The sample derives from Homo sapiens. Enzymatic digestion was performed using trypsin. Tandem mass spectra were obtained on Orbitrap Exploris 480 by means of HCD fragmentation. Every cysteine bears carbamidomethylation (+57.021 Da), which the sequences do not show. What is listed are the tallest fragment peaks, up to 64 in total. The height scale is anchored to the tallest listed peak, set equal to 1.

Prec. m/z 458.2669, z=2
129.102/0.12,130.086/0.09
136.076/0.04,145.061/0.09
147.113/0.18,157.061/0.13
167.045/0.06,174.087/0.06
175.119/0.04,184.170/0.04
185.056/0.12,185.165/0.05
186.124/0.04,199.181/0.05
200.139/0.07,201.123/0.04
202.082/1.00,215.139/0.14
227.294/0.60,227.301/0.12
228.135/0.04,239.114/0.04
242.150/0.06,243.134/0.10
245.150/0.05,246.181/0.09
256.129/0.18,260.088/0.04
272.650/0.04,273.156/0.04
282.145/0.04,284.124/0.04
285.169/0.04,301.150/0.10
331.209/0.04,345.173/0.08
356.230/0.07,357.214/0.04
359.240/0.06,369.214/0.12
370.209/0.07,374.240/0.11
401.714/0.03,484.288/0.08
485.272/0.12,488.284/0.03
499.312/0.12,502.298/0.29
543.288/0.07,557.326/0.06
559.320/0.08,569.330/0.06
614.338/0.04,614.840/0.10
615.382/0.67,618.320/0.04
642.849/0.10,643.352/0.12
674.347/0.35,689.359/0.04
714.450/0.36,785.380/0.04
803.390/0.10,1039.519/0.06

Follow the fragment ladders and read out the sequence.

From precursor m/z 458.2669 and charge 2+, the neutral mass comes to 914.519 Da.

y series, C-terminal residue first, counted from water plus a proton (19.018):
y1 147.113: +128.095 = K
y2 246.181: +99.068 = V
y3 374.240: +128.059 = Q
y4 502.298: +128.058 = Q
y5 615.382: +113.084 = L/I
y6 714.450: +99.068 = V
From the last y ion up to MH+: 201.08 = perhaps N + S (order unknown)

Series: b; read from: N-terminus; start: a proton (1.007):
b2 202.082: +201.075 = perhaps N + S (order unknown)
b3 301.150: +99.068 = V

Combined: {201.075}VLQQVK. These steps give only the mass of each gap. Each L may be isoleucine.

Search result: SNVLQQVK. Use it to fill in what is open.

SN accounts for the 201.075 gap (calc. 201.075).
Whole peptide: calculated 914.519 Da, measured 914.519.

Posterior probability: 0.99
Annotation: 129.102 y1-H2O | 130.086 y1-NH3 | 147.113 y1 | 174.087 a2 | 185.056 b2-NH3 | 200.139 int(QV-CO) | 202.082 b2 | 228.135 int(QV) | 242.150 int(LQ) | 246.181 y2 | 273.156 a3 | 284.124 b3-NH3 | 301.150 b3 | 356.230 y3-H2O | 357.214 y3-NH3 | 370.209 int(LQQ) | 374.240 y3 | 484.288 y4-H2O | 485.272 y4-NH3 | 502.298 y4 | 615.382 y5 | 714.450 y6